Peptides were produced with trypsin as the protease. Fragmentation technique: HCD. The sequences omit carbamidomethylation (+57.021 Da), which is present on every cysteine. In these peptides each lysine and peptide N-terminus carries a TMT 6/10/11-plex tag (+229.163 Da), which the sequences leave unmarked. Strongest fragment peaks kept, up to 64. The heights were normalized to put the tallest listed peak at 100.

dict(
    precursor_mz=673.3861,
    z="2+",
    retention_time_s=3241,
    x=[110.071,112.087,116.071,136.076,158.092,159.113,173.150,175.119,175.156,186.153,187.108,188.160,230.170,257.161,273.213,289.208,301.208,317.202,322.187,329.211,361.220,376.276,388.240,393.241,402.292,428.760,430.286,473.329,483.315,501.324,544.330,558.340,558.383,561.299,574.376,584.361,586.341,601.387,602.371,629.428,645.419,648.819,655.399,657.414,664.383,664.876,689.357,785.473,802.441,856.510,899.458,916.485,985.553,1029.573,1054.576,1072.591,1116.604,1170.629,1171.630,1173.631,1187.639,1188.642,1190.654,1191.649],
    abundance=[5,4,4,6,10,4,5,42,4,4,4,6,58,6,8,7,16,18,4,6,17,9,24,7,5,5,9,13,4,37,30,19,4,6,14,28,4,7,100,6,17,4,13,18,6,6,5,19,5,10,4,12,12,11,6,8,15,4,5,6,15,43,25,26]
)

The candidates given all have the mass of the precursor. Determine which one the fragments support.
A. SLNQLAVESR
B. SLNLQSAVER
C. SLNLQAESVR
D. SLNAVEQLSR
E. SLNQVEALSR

C, SLNLQAESVR.

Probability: 99%
Fragment ions: 112.087 -> imm R-NH3; 158.092 -> y1-NH3; 175.119 -> y1; 230.170 -> cleaved tag; 257.161 -> y2-NH3; 289.208 -> a1; 317.202 -> b1; 361.220 -> y3; 402.292 -> a2; 430.286 -> b2; 544.330 -> b3; 561.299 -> y5; 657.414 -> b4; 664.383 -> precursor-H2O^2+; 664.876 -> precursor-NH3^2+; 689.357 -> y6; 785.473 -> b5; 802.441 -> y7; 856.510 -> b6; 899.458 -> y8-NH3; 916.485 -> y8; 985.553 -> b7; 1029.573 -> y9; 1054.576 -> b8-H2O; 1072.591 -> b8